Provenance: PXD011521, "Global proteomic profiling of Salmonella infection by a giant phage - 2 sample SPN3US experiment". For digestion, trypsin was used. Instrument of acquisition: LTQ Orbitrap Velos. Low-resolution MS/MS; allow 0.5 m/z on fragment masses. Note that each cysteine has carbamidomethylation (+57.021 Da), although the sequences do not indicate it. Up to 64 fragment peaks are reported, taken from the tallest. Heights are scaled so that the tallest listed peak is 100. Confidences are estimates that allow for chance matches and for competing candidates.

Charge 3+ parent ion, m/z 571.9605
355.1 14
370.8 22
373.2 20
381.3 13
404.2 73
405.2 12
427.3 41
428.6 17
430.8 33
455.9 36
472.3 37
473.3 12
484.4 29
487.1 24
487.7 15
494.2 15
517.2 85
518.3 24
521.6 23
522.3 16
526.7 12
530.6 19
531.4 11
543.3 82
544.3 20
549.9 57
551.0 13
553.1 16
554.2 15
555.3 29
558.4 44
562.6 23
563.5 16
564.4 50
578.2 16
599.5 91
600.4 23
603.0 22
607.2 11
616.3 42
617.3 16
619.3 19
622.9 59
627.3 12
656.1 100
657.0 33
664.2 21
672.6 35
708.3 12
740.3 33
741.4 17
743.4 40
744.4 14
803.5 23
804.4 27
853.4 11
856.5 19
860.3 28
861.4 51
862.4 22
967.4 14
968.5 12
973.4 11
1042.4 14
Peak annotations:
mz,ion
404.2,y3+
517.2,y4+
616.3,y5+
804.4,y7+
861.4,y8+
487.7,y9++
627.3,b5+
740.3,b6+
370.8,b6++
853.4,b7+
427.3,b7++
455.9,b8++
967.4,b9+
484.4,b9++
549.9,b10++
599.5,b11++
656.1,b12++
405.2,y3+ iso1
518.3,y4+ iso1
617.3,y5+ iso1
741.4,b6+ iso1
862.4,y8+ iso1
Suggested sequence: HFDVQLLGGMVLNDR [near certain, 99%]
Modifications: none
Formula: C75H120N22O22S
Calculated mass: 1712.8668 Da
Intensity explained: 46%
Backbone bonds with an ion: 8 of 14
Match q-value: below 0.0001
Order not shown by the fragments: H1-Q5, N13-R15